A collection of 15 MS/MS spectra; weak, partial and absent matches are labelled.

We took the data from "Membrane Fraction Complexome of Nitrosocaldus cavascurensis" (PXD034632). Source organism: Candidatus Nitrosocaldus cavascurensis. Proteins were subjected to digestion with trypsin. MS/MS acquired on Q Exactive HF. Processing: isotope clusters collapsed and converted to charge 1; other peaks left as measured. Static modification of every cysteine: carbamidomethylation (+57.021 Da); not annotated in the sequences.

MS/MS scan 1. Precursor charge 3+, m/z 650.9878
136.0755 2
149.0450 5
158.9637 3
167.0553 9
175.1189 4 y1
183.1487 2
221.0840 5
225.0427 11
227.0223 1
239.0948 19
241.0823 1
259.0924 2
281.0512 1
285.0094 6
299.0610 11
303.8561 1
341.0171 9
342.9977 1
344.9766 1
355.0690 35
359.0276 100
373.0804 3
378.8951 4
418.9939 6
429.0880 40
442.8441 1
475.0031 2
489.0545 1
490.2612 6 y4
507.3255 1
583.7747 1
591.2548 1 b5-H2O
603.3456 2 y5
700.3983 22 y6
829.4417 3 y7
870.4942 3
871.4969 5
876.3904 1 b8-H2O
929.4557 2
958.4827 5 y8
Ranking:
1. EFKGM(+15.99)LN(+0.98)GVEEPITVDR | 90%
Precursor mass error: +0.6 ppm
Matched intensity: 13%
Protein's organism: Candidatus Nitrosocaldus
Residues the ladder does not order: E1-V9, T14-D16

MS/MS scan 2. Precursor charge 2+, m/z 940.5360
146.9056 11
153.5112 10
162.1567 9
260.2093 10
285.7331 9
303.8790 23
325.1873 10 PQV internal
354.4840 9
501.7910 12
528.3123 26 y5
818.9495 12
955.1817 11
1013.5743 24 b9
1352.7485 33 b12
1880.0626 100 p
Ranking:
1. RPTLPAYLTPIEPQVGK | 60%

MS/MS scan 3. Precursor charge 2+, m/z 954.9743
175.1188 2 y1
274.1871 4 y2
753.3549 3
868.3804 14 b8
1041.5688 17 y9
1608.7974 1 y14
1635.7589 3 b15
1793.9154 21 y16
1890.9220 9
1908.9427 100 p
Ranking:
1. DGKPYAVDPSNLNIEVR + a sodium ion in place of a proton (+21.982 Da) (site open) | 40%

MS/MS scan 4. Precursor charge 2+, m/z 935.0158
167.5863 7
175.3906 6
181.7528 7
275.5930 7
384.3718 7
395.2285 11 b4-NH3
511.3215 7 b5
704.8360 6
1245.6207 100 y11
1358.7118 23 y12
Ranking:
1. QIAVVLPPQENVVYSGR | 60%

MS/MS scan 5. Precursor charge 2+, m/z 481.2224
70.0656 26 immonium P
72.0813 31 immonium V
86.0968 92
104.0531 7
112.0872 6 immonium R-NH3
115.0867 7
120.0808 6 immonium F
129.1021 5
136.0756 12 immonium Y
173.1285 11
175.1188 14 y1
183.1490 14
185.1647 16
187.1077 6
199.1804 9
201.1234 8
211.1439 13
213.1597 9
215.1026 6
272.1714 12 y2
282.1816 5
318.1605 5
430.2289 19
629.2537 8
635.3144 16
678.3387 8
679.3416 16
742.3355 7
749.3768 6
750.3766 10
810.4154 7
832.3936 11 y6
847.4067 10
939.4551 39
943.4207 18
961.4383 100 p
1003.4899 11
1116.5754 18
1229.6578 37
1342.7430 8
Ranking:
1. EFYEVPR with a sodium ion in place of a proton (+21.982 Da) (unlocalised) | 45%

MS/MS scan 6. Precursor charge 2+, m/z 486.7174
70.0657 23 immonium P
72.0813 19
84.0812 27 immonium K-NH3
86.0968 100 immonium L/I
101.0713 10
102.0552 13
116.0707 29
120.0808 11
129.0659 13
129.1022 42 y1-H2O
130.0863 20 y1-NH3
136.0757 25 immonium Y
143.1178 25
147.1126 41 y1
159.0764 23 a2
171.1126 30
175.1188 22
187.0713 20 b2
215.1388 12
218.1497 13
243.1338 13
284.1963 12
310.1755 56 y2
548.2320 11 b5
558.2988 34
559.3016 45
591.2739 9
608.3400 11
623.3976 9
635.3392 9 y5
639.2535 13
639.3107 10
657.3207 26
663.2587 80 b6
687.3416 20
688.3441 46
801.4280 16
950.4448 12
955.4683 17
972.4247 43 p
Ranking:
1. DAEPLDYK and a sodium ion in place of a proton (+21.982 Da), position not fixed by the fragments | 90%
Protein's organism: Candidatus Nitrosocaldus

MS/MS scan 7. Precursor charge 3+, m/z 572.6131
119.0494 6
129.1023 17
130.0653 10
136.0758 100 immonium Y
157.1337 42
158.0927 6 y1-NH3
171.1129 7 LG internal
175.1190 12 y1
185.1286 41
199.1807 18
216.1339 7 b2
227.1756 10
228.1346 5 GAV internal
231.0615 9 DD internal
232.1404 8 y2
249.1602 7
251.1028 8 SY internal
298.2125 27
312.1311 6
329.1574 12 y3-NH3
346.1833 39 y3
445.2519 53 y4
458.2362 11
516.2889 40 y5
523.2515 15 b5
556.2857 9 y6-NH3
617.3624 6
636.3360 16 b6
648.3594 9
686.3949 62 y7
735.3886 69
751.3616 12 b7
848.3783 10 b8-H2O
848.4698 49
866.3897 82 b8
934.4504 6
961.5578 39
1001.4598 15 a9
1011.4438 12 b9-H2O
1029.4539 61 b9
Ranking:
1. SKGSYIDDYLGAVNGR picked at isotope +1 | 90%
Matched intensity: 62%
Protein's organism: Candidatus Nitrosocaldus
Residues the ladder does not order: S1-K2, G3-Y5, L10-G11

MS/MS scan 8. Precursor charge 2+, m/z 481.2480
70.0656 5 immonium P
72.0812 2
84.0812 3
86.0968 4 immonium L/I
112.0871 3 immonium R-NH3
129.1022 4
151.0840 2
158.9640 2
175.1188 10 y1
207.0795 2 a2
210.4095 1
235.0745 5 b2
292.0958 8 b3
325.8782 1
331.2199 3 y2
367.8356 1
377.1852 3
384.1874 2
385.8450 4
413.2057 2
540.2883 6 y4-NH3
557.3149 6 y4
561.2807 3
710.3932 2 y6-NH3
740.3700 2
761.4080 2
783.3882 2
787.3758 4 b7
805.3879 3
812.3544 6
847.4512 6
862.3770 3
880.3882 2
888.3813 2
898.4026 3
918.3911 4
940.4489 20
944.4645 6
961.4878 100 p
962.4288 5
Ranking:
1. AM(+31.99)GIPERR | 90%
Precursor mass error: +0.4 ppm
Matched intensity: 62%
Protein's organism: Candidatus Nitrosocaldus
Residues the ladder does not order: A1-M2, P5-E6

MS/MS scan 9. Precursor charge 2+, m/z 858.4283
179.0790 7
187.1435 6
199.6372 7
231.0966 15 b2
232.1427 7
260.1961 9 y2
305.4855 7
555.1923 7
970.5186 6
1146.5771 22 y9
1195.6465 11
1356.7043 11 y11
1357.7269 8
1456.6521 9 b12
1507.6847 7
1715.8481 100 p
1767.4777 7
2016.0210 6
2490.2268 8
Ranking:
1. TEEPIPLQYSFELK with a sodium ion in place of a proton (+21.982 Da) (unlocalised) | 40%

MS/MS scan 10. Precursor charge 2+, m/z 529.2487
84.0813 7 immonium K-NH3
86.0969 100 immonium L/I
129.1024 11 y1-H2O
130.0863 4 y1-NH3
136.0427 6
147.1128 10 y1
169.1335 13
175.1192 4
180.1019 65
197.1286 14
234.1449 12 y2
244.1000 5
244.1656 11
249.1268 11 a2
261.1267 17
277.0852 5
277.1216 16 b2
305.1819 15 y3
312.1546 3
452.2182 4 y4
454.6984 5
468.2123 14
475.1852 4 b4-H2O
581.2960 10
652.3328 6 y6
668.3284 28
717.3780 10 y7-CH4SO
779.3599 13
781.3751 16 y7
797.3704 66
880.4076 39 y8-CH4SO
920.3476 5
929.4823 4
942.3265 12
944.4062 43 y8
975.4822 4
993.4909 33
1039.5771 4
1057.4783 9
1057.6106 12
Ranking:
1. LM(+31.99)ESIM(+15.99)ASK | 90%
Precursor mass error: -0.3 ppm
Matched intensity: 46%
Protein's organism: Candidatus Nitrosocaldus
Residues the ladder does not order: S4-I5

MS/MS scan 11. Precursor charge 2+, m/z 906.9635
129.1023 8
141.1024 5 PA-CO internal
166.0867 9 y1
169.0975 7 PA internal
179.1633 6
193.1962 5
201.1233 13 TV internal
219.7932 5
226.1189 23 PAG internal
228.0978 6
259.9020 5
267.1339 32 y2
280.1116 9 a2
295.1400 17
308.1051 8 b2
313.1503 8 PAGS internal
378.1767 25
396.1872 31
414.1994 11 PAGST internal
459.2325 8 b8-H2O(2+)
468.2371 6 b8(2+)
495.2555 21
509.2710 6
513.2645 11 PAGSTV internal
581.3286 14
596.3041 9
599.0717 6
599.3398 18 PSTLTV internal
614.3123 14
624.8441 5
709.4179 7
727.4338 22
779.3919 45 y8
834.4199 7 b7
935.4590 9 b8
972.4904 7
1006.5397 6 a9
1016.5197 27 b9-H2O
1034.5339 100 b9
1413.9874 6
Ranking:
1. CFKPSTLTVPAGSTVTF | 90%
Precursor mass error: -0.2 ppm
Matched intensity: 62%
Protein's organism: Candidatus Nitrosocaldus
Residues the ladder does not order: C1-F2, K3-L7, P10-V15

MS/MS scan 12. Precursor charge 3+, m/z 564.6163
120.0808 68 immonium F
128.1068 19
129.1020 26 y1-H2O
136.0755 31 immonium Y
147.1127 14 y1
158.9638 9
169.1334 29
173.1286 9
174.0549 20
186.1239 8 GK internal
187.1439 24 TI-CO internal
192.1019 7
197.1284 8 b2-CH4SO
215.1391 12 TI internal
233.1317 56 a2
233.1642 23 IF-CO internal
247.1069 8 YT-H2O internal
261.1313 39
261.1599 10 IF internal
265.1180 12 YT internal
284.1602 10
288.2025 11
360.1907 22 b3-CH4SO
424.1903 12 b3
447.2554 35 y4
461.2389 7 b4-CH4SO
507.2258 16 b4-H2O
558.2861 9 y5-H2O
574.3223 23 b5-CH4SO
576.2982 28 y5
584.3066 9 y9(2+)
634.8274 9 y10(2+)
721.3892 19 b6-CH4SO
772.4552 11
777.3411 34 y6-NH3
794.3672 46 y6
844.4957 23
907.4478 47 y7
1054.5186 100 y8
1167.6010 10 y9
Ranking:
1. M(+15.99)LYTIFIW(+31.99)EGKDK | 90%
Precursor mass error: -0.3 ppm
Matched intensity: 80%
Protein's organism: Candidatus Nitrosocaldus
Residues the ladder does not order: M1-Y3, G10-D12

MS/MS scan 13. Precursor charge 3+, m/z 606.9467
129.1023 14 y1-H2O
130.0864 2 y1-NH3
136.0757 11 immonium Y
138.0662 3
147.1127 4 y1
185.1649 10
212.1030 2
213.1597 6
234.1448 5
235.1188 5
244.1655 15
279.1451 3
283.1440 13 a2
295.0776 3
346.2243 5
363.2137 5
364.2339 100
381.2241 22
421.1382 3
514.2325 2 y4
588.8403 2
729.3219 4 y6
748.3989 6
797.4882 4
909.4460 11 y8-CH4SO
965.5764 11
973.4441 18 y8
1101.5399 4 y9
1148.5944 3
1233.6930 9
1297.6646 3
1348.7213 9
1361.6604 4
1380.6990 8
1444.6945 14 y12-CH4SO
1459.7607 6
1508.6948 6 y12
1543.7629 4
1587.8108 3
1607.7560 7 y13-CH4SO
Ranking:
1. FYM(+31.99)MLKPFSQGM(+15.99)YK | 20%
2. FYMM(+31.99)LKPFSQGM(+15.99)YK | 20%

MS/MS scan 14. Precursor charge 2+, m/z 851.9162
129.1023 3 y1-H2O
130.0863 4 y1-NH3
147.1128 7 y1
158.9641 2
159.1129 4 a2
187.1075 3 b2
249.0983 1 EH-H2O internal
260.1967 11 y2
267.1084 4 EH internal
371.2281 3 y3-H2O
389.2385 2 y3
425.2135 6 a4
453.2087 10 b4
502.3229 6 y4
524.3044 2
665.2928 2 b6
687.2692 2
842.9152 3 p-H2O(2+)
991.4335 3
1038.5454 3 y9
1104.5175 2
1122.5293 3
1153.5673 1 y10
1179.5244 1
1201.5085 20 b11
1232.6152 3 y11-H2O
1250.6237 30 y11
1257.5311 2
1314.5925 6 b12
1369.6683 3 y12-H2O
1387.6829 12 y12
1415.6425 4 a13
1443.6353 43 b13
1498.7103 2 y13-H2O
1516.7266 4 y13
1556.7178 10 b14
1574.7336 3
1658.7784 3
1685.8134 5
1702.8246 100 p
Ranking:
1. SVEHPDQITGDIEIK + a sodium ion in place of a proton (+21.982 Da) (site open) | 90%
Protein's organism: Candidatus Nitrosocaldus

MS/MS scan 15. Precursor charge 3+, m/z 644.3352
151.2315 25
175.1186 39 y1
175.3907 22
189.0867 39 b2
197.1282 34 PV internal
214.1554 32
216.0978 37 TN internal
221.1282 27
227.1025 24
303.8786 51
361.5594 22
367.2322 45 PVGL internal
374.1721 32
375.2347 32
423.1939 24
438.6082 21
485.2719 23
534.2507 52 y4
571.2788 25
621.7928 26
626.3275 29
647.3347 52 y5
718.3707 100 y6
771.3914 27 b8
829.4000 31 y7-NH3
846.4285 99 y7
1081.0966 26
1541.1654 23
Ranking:
1. STTDPVGLTNVQAIETER | 90%
Precursor mass error: +10.0 ppm
Matched intensity: 55%
Protein's organism: Candidatus Nitrosocaldus
Residues the ladder does not order: S1-T2, T3-L8, T9-V11, E15-E17